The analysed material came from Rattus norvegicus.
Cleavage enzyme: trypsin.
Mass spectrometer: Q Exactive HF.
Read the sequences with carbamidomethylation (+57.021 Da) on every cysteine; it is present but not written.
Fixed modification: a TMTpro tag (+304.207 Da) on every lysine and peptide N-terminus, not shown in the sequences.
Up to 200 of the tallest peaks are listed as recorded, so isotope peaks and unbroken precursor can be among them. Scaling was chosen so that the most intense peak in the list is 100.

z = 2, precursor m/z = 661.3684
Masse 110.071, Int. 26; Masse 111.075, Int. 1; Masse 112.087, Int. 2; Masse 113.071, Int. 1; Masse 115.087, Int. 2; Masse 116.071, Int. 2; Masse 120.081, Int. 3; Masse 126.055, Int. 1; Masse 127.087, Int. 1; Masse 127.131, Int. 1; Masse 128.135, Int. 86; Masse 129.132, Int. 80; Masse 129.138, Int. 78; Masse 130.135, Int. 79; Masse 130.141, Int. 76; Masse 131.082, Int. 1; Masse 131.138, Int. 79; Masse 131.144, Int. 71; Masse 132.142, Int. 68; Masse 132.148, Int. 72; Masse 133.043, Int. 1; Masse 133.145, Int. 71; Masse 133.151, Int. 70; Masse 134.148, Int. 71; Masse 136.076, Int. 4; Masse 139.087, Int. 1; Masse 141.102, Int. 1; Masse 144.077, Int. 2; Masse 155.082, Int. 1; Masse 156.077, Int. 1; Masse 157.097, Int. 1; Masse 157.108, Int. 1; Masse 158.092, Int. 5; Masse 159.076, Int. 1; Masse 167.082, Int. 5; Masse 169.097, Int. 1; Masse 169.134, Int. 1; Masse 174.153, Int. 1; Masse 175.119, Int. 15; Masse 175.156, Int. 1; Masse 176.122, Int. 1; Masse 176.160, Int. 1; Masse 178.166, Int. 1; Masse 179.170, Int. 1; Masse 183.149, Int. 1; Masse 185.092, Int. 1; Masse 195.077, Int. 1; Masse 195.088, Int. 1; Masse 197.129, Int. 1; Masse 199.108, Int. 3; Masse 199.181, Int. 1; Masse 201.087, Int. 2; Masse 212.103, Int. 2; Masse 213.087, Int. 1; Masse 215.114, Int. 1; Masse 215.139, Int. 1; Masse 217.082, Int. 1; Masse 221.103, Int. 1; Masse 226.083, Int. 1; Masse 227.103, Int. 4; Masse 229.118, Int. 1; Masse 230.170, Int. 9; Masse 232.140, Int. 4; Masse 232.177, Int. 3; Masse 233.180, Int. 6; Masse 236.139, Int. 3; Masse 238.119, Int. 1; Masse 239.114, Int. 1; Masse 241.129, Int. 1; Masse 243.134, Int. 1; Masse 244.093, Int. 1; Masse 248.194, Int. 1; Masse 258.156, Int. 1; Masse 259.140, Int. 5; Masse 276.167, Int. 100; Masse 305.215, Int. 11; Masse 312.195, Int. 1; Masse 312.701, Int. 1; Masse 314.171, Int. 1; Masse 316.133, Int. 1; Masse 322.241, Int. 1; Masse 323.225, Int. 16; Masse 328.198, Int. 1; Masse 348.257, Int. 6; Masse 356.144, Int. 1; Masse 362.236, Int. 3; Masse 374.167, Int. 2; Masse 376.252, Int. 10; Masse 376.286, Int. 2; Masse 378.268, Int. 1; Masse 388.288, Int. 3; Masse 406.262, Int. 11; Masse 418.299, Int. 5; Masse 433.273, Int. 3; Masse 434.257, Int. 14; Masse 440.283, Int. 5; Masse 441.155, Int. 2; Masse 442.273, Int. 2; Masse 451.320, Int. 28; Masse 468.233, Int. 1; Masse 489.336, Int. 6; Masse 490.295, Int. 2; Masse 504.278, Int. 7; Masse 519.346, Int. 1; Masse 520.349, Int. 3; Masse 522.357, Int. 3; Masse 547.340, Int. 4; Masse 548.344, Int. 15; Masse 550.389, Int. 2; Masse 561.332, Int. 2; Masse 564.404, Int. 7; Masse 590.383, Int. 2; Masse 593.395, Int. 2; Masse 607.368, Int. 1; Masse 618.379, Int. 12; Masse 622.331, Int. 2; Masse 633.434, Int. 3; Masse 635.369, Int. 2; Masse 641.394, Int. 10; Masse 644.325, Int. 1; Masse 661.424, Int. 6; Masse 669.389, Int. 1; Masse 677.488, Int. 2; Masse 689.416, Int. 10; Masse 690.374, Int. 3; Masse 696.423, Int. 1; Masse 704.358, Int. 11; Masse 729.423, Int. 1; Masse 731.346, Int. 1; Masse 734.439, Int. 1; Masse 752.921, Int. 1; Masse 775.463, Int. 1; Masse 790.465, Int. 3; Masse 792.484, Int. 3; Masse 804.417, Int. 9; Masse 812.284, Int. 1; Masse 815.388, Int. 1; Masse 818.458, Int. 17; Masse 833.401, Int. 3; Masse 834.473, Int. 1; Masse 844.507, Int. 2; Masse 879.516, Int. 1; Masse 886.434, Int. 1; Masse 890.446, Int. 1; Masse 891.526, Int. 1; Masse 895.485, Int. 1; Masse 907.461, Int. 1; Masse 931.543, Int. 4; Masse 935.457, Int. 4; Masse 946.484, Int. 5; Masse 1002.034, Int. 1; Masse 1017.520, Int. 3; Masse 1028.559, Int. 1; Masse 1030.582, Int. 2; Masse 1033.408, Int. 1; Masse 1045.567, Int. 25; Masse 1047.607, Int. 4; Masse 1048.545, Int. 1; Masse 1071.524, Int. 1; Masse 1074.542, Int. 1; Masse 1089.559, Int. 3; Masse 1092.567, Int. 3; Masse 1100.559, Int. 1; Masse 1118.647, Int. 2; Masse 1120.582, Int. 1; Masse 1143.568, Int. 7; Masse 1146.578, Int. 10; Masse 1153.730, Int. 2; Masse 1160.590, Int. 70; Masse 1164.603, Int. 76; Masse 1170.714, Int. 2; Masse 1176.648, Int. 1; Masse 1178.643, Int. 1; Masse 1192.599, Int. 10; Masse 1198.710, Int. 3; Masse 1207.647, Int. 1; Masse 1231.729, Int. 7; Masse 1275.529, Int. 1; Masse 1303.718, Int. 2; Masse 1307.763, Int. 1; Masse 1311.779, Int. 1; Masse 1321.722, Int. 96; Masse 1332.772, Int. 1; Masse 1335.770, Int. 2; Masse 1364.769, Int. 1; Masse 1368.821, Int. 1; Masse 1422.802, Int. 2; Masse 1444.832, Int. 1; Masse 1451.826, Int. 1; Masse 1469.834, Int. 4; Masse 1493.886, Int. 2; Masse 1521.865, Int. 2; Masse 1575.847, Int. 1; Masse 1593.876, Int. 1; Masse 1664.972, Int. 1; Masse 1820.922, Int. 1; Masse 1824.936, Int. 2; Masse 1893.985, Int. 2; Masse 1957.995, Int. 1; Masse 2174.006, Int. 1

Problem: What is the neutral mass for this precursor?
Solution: It comes to 1320.722 Da, via (m/z − 1.00728) × 2.

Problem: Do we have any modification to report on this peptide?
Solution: None.

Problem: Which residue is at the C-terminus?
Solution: Arginine, written R.

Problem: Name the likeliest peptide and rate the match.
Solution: ALEAELDTR (99%)

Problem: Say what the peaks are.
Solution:
- y1, 175.119
- y2, 276.167
- y4, 504.278
- y6, 704.358
- y7, 833.401
- y8, 946.484
- b1, 376.252
- b2, 489.336
- b3, 618.379
- b4, 689.416
- b5, 818.458
- b6, 931.543
- y1-H2O, 157.108
- y1-NH3, 158.092
- y2-H2O, 258.156
- y2-NH3, 259.140
- y3-NH3, 374.167
- y7-H2O, 815.388
- b7-H2O, 1028.559
- a1, 348.257
- a3, 590.383
- a4, 661.424
- a5, 790.465
- precursor, 1321.722
- internal-LEA, 314.171
- immonium R-NH3, 112.087
- tag ion, 305.215
- tag reporter, 127.131
- tag reporter, 128.135
- tag reporter, 129.132
- tag reporter, 129.138
- tag reporter, 130.135
- tag reporter, 130.141
- tag reporter, 131.138
- tag reporter, 131.144
- tag reporter, 132.142
- tag reporter, 132.148
- tag reporter, 133.145
- tag reporter, 133.151
- tag reporter, 134.148
- y1 isotope, 176.122

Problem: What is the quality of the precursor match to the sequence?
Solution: With a calculated m/z of 661.3678, the error comes to +1.0 ppm.

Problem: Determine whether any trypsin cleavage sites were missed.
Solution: No missed cleavages.

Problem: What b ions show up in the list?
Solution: b1, b2, b3, b4, b5 and b6.